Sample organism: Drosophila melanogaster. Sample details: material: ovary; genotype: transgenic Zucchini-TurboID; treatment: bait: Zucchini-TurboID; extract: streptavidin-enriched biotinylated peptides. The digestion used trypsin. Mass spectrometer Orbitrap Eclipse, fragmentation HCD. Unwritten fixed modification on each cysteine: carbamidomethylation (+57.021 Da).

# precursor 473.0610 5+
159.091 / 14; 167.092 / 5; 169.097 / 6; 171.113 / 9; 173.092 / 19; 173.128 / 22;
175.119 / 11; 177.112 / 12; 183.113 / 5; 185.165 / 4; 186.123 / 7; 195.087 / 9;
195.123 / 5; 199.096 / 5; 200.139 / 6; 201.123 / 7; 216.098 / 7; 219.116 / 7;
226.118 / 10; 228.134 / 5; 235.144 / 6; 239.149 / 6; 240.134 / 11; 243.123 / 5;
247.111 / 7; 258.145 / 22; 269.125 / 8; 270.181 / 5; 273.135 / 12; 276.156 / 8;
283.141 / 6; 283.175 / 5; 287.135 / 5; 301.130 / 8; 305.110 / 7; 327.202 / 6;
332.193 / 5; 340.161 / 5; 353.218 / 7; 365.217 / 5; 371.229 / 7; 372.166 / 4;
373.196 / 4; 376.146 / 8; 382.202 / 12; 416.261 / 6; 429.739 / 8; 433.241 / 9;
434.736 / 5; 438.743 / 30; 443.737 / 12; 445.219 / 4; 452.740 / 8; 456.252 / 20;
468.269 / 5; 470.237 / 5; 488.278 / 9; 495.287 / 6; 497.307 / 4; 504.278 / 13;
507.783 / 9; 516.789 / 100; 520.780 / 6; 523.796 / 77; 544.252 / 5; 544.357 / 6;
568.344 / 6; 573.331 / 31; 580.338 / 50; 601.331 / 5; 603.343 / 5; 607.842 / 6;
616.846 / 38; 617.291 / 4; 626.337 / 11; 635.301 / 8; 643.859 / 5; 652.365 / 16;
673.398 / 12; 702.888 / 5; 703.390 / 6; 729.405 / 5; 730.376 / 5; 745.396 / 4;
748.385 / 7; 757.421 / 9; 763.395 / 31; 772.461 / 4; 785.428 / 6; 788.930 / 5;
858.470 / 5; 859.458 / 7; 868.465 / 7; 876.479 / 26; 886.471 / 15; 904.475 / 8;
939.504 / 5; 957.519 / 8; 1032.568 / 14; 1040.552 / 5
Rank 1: ATNWAKLTATASLGVIHRGHEK, secure
Modifications: none
Formula: C104H169N33O30
Calculated mass: 2360.2713 Da
Precursor error: -1.1 ppm
Share of listed intensity explained: 56%
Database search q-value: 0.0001
Protein match: 26S proteasome non-ATPase regulatory subunit 1 (Rpn2, Q9V3P6)
Position in protein: 411-432
Protein's organism: Drosophila melanogaster
Neutral mass: 2360.269 Da
What each peak is: 276.156 (y2) | 470.237 (y4) | 626.337 (y5) | 763.395 (y6) | 382.202 (y6 2+) | 876.479 (y7) | 438.743 (y7 2+) | 488.278 (y8 2+) | 1032.568 (y9) | 516.789 (y9 2+) | 573.331 (y10 2+) | 616.846 (y11 2+) | 652.365 (y12 2+) | 702.888 (y13 2+) | 788.930 (y15 2+) | 173.092 (b2) | 287.135 (b3) | 544.252 (b5) | 785.428 (b7) | 886.471 (b8) | 957.519 (b9) | 258.145 (y2-H2O) | 373.196 (y6-H2O 2+) | 858.470 (y7-H2O) | 859.458 (y7-NH3) | 429.739 (y7-H2O 2+) | 507.783 (y9-H2O 2+) | 607.842 (y11-H2O 2+) | 729.405 (y14-H2O 2+) | 269.125 (b3-H2O) | 434.736 (b8-H2O 2+) | 939.504 (b9-H2O) | 1040.552 (b10-H2O) | 520.780 (b10-H2O 2+) | 167.092 (GH-CO internal) | 171.113 (LG internal) | 173.128 (SL-CO internal) | 183.113 (SL-H2O internal) | 195.087 (GH internal) | 200.139 (AK internal) | 201.123 (SL internal) | 216.098 (TN internal) | 270.181 (LGV internal) | 273.135 (NW-CO internal) | 301.130 (NW internal) | 372.166 (NWA internal) | 159.091 (imm(W)) | 703.390 (y13 2+ M+1)